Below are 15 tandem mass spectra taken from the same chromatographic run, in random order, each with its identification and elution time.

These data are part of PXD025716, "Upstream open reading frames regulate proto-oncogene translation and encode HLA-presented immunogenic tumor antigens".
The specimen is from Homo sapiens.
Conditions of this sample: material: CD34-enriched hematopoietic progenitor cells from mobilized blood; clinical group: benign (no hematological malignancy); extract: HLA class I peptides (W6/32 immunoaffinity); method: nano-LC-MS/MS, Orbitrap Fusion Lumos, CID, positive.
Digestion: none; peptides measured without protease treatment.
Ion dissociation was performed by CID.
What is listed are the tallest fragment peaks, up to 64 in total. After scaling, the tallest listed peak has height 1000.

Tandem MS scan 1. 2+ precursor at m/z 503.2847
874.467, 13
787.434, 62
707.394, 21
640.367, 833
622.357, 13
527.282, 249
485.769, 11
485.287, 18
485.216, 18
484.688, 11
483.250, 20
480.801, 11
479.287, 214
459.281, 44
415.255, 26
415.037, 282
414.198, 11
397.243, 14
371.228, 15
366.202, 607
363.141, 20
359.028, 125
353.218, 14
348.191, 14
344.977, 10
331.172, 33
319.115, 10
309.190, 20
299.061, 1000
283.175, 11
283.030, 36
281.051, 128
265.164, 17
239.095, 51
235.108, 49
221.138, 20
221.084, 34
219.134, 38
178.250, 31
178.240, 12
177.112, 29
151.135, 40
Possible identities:
1. GLQDLLFSL: fairly confident, 95%
Fragment matches: 640.37 b6; 366.20 y3; 527.28 b5; 479.29 y4; 787.43 b7; 235.11 internal FS; 219.13 y2; 707.39 y6; 348.19 y3-18; 622.36 b6-18; 874.47 b8; 414.20 b4
Recorded at 105.5 min

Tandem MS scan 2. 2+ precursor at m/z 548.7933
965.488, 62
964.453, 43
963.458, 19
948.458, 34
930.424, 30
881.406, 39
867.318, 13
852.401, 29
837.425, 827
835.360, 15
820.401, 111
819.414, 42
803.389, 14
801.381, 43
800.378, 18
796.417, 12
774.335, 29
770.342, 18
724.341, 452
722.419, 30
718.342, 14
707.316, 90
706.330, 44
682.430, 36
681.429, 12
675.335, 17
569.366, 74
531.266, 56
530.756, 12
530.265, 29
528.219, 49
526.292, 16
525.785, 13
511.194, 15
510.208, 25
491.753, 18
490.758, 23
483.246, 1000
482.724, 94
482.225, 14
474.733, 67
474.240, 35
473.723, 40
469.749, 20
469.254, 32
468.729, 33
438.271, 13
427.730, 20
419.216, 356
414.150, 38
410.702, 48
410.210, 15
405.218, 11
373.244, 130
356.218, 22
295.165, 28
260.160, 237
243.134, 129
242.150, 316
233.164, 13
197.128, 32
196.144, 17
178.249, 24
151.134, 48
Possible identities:
1. QHFDPVIQL: confident, 99%
Fragment matches: 483.25 b8(2+); 837.43 b7; 724.34 b6; 419.22 b7(2+); 242.15 y2-18; 260.16 y2; 373.24 y3; 243.13 y2-17; 820.40 b7-17; 707.32 b6-17; 569.37 y5; 474.73 b8-17(2+); 965.49 b8; 528.22 b4; 410.70 b7-17(2+); 706.33 b6-18; 819.41 b7-18; 474.24 b8-18(2+); 948.46 b8-17; 197.13 internal PV; 510.21 b4-18; 356.22 y3-17; 511.19 b4-17; 410.21 b7-18(2+); 438.27 internal PVIQ
Recorded at 60.9 min

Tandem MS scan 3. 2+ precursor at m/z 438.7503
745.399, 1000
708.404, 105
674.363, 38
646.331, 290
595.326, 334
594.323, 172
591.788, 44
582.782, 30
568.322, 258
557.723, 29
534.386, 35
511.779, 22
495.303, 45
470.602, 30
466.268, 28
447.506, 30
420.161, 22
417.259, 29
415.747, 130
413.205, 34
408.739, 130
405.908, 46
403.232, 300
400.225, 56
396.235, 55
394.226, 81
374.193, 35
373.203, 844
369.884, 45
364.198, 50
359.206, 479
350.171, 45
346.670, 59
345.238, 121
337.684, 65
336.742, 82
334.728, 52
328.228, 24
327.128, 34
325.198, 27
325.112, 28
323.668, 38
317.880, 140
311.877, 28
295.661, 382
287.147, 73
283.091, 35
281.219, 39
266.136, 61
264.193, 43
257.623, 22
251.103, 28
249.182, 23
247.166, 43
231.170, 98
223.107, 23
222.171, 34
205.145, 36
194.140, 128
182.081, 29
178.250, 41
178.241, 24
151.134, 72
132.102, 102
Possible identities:
1. APARSYVL: fairly confident, 90%
2. APRYGTVI: doubtful, 5%
Fragment matches (first sequence): 745.40 b7; 373.20 b7(2+); 403.23 y7(2+); 646.33 b6; 708.40 y6; 132.10 y1; 231.17 y2; 396.24 b4; 364.20 b7-18(2+); 350.17 internal SYV; 674.36 internal PARSYV; 323.67 b6(2+); 251.10 internal SY; 325.20 internal PAR; 223.11 internal SY-28
Recorded at 32.0 min

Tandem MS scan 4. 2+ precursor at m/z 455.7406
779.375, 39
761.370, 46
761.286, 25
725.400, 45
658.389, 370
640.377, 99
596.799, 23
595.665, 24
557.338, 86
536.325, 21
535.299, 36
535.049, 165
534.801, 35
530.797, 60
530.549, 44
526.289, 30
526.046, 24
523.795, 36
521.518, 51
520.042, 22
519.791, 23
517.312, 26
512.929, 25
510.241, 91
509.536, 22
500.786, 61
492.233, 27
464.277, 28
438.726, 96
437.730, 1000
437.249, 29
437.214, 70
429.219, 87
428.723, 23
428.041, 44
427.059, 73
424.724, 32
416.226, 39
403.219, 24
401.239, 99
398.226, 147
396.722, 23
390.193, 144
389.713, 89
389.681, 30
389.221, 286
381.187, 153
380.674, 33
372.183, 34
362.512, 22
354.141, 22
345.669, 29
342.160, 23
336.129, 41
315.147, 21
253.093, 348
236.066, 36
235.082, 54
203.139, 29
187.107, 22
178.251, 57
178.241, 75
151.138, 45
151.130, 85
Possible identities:
1. DHTRPTAL: confident, 99%
Fragment matches: 658.39 y6; 253.09 b2; 389.22 y7-18(2+); 381.19 b7-18(2+); 398.23 y7(2+); 390.19 b7(2+); 401.24 y4; 640.38 y6-18; 510.24 b4; 389.71 y7-17(2+); 557.34 y5; 235.08 b2-18; 761.37 b7-18; 336.13 b3-18; 779.38 b7; 345.67 b6-18(2+); 203.14 y2; 492.23 b4-18; 354.14 b3
Recorded at 17.3 min

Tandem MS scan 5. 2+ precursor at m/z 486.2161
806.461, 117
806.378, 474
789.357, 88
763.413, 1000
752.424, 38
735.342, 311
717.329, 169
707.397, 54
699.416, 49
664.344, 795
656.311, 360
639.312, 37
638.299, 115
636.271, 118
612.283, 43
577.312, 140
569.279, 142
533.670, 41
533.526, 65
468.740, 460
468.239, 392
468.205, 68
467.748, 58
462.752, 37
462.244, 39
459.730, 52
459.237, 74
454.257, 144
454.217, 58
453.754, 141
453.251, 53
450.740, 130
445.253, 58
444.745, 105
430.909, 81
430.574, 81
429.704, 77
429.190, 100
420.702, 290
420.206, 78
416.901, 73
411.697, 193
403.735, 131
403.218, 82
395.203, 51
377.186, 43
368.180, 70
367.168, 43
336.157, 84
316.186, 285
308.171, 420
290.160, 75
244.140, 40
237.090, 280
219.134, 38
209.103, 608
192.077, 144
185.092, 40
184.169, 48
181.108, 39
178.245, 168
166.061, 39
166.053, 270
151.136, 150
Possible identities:
1. NPEHASVAM(ox): confident, 99%
Fragment matches: 806.38 b8; 735.34 b7; 237.09 y2; 166.05 y1; 717.33 b7-18; 636.27 b6; 429.19 y8(2+); 789.36 b8-17; 336.16 y3; 454.22 prec-64(2+)
Further peaks fit a co-eluting peptide: AHVSGRVVM(ox)/2 at m/z 486.26, with 209.10 b2; 308.17 b3; 395.20 b4; 577.31 y5; 664.34 y6; 707.40 b7; 763.41 y7; 806.46 b8
Recorded at 14.4 min

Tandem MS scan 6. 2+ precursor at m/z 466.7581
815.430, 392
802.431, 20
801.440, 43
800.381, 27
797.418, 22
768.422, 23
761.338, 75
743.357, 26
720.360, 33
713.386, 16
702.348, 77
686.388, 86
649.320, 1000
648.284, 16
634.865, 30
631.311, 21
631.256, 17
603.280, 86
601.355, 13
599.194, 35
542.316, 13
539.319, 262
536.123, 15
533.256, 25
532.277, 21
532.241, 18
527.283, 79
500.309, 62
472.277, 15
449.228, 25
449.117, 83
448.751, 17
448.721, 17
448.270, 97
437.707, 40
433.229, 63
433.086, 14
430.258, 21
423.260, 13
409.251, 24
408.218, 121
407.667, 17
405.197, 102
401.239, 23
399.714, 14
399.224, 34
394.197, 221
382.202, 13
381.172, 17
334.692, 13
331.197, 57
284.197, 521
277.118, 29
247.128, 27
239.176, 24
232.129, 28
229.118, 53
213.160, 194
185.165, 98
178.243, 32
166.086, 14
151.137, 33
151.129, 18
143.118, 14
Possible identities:
1. IVAPGTFEV: confident, 99%
Fragment matches: 649.32 y6; 284.20 b3; 815.43 b8; 539.32 b6; 394.20 y3; 213.16 b2; 185.17 a2; 686.39 b7; 702.35 y7-18; 229.12 y2-18; 720.36 y7; 277.12 internal FE; 247.13 y2; 797.42 b8-18; 631.31 y6-18; 532.24 internal PGTFE
Recorded at 64.8 min

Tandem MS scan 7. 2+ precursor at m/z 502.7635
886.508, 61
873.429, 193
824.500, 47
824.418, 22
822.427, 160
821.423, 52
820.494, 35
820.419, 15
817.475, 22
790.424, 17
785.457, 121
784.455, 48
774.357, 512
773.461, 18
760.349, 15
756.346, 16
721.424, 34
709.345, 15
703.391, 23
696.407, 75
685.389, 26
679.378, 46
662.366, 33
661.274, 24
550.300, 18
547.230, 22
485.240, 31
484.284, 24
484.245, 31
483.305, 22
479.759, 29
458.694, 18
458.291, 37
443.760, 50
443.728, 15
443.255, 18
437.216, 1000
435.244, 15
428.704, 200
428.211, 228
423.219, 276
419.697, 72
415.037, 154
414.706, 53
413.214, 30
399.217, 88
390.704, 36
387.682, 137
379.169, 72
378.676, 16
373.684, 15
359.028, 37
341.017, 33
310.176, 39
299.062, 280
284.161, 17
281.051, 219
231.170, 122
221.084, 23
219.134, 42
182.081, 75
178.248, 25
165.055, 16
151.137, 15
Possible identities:
1. SRDGMNIVL: confident, 99%
Fragment matches: 437.22 b8(2+); 774.36 b7; 428.21 b8-18(2+); 428.70 b8-17(2+); 873.43 b8; 387.68 b7(2+); 231.17 y2; 379.17 b7-17(2+); 661.27 b6; 547.23 b5; 756.35 b7-18; 378.68 b7-18(2+)
Further peaks fit a co-eluting peptide: NAVNLAIKY/2 at m/z 503.29, with 182.08 y1; 310.18 y2; 696.41 b7; 721.42 y6; 820.49 y7; 824.50 b8
Recorded at 49.1 min

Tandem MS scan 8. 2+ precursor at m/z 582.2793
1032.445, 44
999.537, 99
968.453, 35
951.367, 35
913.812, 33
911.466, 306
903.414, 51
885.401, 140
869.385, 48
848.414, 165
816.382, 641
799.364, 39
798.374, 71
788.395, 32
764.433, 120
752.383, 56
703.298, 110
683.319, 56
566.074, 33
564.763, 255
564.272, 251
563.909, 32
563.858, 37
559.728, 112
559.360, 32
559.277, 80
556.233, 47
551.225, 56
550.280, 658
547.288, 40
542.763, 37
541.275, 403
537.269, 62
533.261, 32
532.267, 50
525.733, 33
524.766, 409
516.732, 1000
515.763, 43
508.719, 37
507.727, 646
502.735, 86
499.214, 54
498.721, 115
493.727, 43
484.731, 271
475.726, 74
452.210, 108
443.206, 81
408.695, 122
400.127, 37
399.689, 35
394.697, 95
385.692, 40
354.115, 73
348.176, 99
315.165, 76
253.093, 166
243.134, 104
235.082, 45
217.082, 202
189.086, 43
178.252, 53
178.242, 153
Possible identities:
1. DHM(ox)RFISEL: confident, 99%
Fragment matches: 516.73 b8(2+); 550.28 prec-64(2+); 507.73 b8-18(2+); 816.38 b6; 524.77 y8(2+); 911.47 y7; 217.08 internal SE; 253.09 b2; 885.40 b7-18; 408.70 b6(2+); 764.43 y6; 703.30 b5; 452.21 b7(2+); 243.13 y2-18; 348.18 y3; 443.21 b7-18(2+); 798.37 b6-18; 752.38 b6-64; 903.41 b7; 556.23 b4; 235.08 b2-18; 189.09 internal SE-28; 515.76 y8-18(2+); 400.13 b3; 968.45 b8-64; 399.69 b6-18(2+)
Recorded at 45.5 min

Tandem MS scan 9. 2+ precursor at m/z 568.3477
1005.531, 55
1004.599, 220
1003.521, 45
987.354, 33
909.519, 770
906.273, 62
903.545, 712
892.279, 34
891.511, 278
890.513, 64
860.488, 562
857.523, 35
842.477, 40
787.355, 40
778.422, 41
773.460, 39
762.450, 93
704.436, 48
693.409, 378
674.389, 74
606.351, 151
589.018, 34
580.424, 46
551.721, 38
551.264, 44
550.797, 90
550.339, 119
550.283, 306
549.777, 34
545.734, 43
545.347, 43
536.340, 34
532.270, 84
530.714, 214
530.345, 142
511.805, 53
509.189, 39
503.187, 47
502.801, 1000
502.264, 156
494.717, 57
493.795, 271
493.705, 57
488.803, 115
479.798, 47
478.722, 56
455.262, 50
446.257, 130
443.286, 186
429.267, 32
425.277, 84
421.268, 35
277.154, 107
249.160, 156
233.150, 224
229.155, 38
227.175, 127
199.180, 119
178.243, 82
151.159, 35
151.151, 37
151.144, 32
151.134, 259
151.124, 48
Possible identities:
1. ILFRYPLTI: confident, 99%
Fragment matches: 502.80 b8(2+); 909.52 y7; 903.55 b7; 693.41 b5; 891.51 y7-18; 493.80 b8-18(2+); 233.15 y2; 1004.60 b8; 443.29 y4; 606.35 y5; 530.35 b4; 446.26 y7-18(2+); 227.18 b2; 199.18 a2; 762.45 y6; 425.28 y4-18; 511.81 y8(2+); 455.26 y7(2+)
Further peaks fit a co-eluting peptide: YLSVKIWDL/2 at m/z 568.82, with 277.15 b2; 674.39 y5; 704.44 b6; 773.46 y6; 860.49 y7; 890.51 b7
Recorded at 76.3 min

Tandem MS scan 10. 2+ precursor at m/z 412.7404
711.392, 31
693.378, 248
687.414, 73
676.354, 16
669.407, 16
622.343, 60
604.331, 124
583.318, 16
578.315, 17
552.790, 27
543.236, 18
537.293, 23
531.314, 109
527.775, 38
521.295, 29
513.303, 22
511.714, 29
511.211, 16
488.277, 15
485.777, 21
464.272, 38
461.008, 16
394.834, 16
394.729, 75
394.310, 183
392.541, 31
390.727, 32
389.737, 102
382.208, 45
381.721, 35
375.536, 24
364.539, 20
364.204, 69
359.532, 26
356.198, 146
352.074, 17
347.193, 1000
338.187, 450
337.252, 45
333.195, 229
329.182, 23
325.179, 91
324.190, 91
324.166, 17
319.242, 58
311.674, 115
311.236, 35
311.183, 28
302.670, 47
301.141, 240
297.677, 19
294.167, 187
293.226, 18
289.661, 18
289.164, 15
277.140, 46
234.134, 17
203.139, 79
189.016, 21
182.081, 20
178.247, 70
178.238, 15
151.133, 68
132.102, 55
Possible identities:
1. HRLGGTAL: fairly confident, 85%
2. HRAKEAL: doubtful, 15%
Fragment matches (first sequence): 347.19 b7(2+); 338.19 b7-18(2+); 693.38 b7; 294.17 b2; 604.33 b6-18; 311.67 b6(2+); 531.31 y6; 203.14 y2; 687.41 y7; 622.34 b6; 132.10 y1; 302.67 b6-18(2+); 277.14 b2-17; 464.27 b4; 521.30 b5; 329.18 internal LGGT; 513.30 y6-18; 669.41 y7-18; 676.35 b7-17
Recorded at 17.6 min

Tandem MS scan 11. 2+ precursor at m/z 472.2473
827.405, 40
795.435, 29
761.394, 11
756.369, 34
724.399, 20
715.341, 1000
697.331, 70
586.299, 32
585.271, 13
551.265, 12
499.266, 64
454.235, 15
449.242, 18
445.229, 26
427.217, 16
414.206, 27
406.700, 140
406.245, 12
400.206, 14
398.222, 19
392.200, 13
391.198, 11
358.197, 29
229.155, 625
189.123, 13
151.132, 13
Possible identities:
1. HYVVSEPL: confident, 99%
Fragment matches: 715.34 b6; 229.16 y2; 406.70 b7(2+); 697.33 b6-18; 499.27 b4; 586.30 b5; 358.20 y3; 445.23 y4; 449.24 internal YVVS; 427.22 y4-18
Recorded at 41.0 min

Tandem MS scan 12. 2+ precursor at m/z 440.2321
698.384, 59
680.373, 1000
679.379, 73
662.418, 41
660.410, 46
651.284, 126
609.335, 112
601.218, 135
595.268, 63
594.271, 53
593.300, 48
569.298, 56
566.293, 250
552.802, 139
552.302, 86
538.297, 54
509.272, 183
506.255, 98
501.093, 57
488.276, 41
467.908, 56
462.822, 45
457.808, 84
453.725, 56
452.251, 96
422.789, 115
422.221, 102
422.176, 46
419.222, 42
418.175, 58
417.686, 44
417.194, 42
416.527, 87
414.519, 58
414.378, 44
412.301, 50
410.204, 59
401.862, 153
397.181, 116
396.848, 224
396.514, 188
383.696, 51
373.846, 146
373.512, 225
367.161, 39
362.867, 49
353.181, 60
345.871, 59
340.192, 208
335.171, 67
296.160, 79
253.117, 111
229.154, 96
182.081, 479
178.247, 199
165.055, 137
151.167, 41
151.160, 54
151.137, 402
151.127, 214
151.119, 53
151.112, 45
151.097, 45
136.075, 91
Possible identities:
1. EALGGKAAY: confident, 99%
Fragment matches: 680.37 b8-18; 182.08 y1; 566.29 y6; 340.19 y7(2+); 509.27 y5; 609.34 b7-18; 253.12 y2; 452.25 y4; 136.08 immonium Y; 296.16 b3-18; 679.38 y7; 353.18 b4-18; 698.38 b8; 410.20 b5-18; 538.30 b6-18
Recorded at 24.3 min

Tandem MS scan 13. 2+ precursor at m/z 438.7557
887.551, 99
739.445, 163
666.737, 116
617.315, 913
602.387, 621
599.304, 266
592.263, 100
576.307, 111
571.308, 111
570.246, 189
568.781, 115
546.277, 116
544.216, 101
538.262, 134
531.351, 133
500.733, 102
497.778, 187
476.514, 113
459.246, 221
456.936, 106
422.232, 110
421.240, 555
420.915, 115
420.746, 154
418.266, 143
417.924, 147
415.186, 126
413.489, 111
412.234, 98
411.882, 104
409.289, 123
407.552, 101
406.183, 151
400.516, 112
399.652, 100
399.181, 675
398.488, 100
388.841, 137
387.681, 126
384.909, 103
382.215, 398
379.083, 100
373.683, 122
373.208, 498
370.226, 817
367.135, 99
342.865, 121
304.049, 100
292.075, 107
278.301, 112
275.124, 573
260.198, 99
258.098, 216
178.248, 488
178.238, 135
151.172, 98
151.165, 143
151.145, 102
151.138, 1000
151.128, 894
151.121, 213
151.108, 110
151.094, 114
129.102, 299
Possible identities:
1. HHAISAKL: confident, 99%
Fragment matches: 617.32 b6; 370.23 y7(2+); 602.39 y6; 275.12 b2; 373.21 b7(2+); 599.30 b6-18; 459.25 b4; 739.45 y7; 418.27 y4; 531.35 y5; 546.28 b5; 260.20 y2
Recorded at 15.1 min

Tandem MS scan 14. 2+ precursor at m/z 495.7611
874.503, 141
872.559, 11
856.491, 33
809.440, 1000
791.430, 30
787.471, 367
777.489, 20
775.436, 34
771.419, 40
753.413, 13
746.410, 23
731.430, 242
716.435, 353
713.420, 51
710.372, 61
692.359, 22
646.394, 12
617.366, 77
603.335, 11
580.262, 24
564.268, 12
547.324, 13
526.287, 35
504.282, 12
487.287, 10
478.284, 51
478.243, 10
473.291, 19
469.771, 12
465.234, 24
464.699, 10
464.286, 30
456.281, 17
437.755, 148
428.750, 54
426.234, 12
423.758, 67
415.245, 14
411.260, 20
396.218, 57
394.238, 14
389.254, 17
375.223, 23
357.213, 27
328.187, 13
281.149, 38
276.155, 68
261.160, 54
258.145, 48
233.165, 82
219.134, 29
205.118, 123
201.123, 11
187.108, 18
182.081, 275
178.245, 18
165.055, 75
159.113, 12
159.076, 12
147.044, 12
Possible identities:
1. TPLVDPSVY: confident, 99%
Fragment matches: 809.44 b8; 182.08 y1; 710.37 b7; 281.15 y2; 526.29 b5; 791.43 b8-18; 580.26 y5; 465.23 y4; 692.36 b7-18; 411.26 b4; 328.19 internal LVD
Further peaks fit a co-eluting peptide: FLKDLVASV/2 at m/z 496.29, with 205.12 y2; 261.16 b2; 276.16 y3; 375.22 y4; 389.25 b3; 504.28 b4; 603.34 y6; 617.37 b5; 716.44 b6; 731.43 y7; 787.47 b7; 874.50 b8
Recorded at 60.9 min

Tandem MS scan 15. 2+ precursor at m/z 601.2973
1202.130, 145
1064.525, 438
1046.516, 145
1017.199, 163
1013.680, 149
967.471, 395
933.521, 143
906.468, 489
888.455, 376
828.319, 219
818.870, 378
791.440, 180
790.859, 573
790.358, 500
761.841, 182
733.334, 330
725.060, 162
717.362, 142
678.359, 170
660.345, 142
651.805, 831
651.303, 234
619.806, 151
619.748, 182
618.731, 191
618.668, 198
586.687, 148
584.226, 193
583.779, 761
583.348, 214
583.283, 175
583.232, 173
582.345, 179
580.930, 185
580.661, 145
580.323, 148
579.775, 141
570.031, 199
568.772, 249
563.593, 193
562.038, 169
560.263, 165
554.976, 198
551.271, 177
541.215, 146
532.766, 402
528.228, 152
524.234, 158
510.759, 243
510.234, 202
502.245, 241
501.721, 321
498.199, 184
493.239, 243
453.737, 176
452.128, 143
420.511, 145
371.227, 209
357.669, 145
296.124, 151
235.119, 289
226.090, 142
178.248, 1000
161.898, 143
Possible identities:
1. HPKSIDLDNY: confident, 99%
Fragment matches: 906.47 b8; 1064.53 y9; 532.77 y9(2+); 967.47 y8; 888.46 b8-18; 235.12 b2; 510.76 b9(2+); 502.25 b9-17(2+); 791.44 b7; 453.74 b8(2+); 678.36 b6; 524.23 y4; 296.12 y2; 1046.52 y9-18; 660.35 b6-18
Recorded at 32.4 min